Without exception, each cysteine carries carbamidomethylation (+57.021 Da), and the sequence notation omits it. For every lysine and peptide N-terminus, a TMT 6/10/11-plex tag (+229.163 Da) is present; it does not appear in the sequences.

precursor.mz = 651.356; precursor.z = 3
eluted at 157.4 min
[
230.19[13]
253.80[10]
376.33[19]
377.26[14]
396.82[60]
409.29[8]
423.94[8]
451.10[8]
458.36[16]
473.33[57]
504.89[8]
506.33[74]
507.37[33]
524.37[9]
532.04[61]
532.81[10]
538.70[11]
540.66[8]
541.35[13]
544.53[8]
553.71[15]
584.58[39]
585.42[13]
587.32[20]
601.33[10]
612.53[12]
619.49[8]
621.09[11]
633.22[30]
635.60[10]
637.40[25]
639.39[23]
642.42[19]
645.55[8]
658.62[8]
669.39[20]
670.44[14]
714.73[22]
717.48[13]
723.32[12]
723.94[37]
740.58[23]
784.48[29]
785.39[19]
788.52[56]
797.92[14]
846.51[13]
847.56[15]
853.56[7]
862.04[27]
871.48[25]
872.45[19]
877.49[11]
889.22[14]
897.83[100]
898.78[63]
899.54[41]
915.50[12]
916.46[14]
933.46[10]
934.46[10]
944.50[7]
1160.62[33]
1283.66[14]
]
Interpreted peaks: y1 (376.33), y4(2+) (396.82), y2 (473.33), y6(2+) (504.89), b2-H2O (506.33), b2-H2O 13C (507.37), b2 (524.37), y7(2+) (584.58), b3-H2O (619.49), b3 (637.40), precursor-H2O(3+) (645.55), y8(2+) (658.62), b9(2+) (740.58), b4 (784.48), y10(2+) (788.52), b5 (944.50), b7 (1160.62)
Peptide call: FFLFCSEYRPK - 99%
PTMs: only the fixed ones; Calculated monoisotopic mass: 1951.0432 Da; Explained intensity: 36%; Backbone bonds with an ion: 8 of 10; Precursor neutral mass: 1951.046 Da; Cleavage: one end was not made by the enzyme

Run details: The sample originates from Homo sapiens. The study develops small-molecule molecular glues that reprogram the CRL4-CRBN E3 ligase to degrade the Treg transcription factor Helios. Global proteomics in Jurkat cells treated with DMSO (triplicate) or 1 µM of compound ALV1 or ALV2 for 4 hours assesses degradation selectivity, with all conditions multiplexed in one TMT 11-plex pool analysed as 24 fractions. The sample: run type: fraction series; strain: Jurkat; material: cells; health: T-cell acute lymphoblastic leukemia cell line; time: 4 hours; tmt channels: vehicle (DMSO) x3, ALV1 1 µM, ALV2 1 µM; fraction: 8. The protease used was trypsin. Fragmentation by CID; spectra measured on Orbitrap Fusion Lumos. Low-resolution MS/MS; allow 0.5 m/z on fragment masses.